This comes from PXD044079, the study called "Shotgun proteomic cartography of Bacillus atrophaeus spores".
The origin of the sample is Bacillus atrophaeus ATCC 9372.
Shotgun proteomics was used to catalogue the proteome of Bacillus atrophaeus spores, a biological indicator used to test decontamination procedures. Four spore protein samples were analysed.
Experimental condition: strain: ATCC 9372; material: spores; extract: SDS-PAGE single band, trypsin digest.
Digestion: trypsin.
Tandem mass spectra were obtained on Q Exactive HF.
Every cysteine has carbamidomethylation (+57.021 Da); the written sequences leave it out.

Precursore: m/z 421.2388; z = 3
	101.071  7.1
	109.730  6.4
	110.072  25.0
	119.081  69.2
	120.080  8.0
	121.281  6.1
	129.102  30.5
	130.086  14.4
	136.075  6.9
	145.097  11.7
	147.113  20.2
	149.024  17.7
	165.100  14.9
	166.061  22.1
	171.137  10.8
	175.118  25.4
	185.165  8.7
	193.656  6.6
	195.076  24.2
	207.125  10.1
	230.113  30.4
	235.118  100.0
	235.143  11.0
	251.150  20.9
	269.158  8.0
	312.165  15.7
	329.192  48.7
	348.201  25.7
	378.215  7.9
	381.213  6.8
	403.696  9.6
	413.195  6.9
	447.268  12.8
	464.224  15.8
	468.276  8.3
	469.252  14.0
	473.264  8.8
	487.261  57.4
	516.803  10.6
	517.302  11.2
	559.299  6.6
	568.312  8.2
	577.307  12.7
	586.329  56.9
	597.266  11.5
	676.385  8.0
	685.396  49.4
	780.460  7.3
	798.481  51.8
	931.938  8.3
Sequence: TQPHLVVGTPGR 99%
Mods: none
Molecular formula: C55H92N18O16
Monoisotopic mass: 1260.6939 Da
Matched intensity: 63%
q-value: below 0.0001
Species: Bacillus atrophaeus
Measured neutral mass: 1260.695 Da
Peaks accounted for: imm(Q) at 101.07; imm(H) at 110.07; y3²⁺ at 165.10; y1 at 175.12; int PH-CO at 207.13; b2 at 230.11; int PH at 235.12; int HL at 251.15; y3-NH3 at 312.17; y3 at 329.19; int PHL at 348.20; int PHLV at 447.27; b4 at 464.22; y9²⁺ at 468.28; y5-H2O at 469.25; y5 at 487.26; y10²⁺ at 516.80; y10²⁺+i at 517.30; b5-H2O at 559.30; b5 at 577.31; y6 at 586.33; y7 at 685.40; y8 at 798.48